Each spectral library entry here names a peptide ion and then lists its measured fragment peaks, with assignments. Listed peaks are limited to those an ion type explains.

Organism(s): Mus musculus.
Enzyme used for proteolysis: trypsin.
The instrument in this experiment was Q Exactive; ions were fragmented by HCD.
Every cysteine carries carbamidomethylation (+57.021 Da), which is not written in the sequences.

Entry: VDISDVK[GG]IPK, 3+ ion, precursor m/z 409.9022
86.097 (100)(L/I immonium)  88.040 (2)(D immonium)
129.102 (20)(y(1)-18)  130.086 (7)(y(1)-17)
147.113 (15)(y(1))  173.129 (5)(int(IS-28))
183.113 (3)(int(IS-18))  187.107 (18)(a(2))
201.123 (72)(int(IS))  203.066 (4)(int(SD))
211.143 (3)(int(IP))  215.102 (27)(b(2))
226.155 (9)(y(2)-18)  229.118 (12)(int(DI))
244.165 (72)(y(2))  298.140 (6)(int(DIS-18))
302.135 (2)(int(SDV))  316.150 (9)(int(DIS))
328.188 (2)(b(3))  328.234 (6)(int(K[GG]I-28))
356.228 (14)(int(K[GG]I))  357.249 (21)(y(3))
431.176 (6)(int(DISD))  450.759 (2)(y(7)(2+))
455.298 (2)(int(VK[GG]I))  457.242 (2)(int(DVK[GG]))
512.237 (2)(b(5)-18)  530.244 (7)(b(5))
544.271 (5)(int(SDVK[GG]))  570.323 (2)(int(DVK[GG]I))
599.387 (17)(y(4))  698.450 (4)(y(5))
813.480 (7)(y(6))  900.512 (24)(y(7))
Estimated confidence: near certain, 99%

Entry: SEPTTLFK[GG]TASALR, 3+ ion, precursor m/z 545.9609
120.081 (23)(F immonium)  171.112 (19)(int(PT-28))
173.092 (3)(int(TA))  175.119 (19)(y(1))
181.097 (12)(int(PT-18))  187.144 (7)(int(TL-28))
189.087 (100)(a(2))  199.107 (18)(int(PT))
215.139 (7)(int(TL))  217.082 (49)(b(2))
282.144 (28)(int(PTT-18))  288.202 (5)(y(2))
300.155 (15)(int(PTT))  344.193 (5)(int(K[GG]T))
359.240 (12)(y(3))  362.204 (3)(int(TLF))
413.238 (15)(int(PTTL))  430.750 (12)(y(7)(2+))
446.271 (50)(y(4))  495.282 (5)(y(8)-18(2+))
504.285 (11)(y(8)(2+))  517.309 (47)(y(5))
560.308 (8)(int(PTTLF))  602.342 (7)(y(10)-18(2+))
604.341 (4)(int(TLFK[GG]))  611.352 (7)(y(10)(2+))
618.356 (74)(y(6))  652.872 (4)(y(11)-18(2+))
653.377 (6)(y(11)-18(2+)+i)  701.393 (6)(y(12)-18(2+))
710.401 (29)(y(12)(2+))  802.448 (7)(int(PTTLFK[GG]))
860.491 (27)(y(7))  1007.559 (37)(y(8))
1120.641 (14)(y(9))  1221.693 (14)(y(10))
1322.739 (5)(y(11))
Estimated confidence: near certain, 99%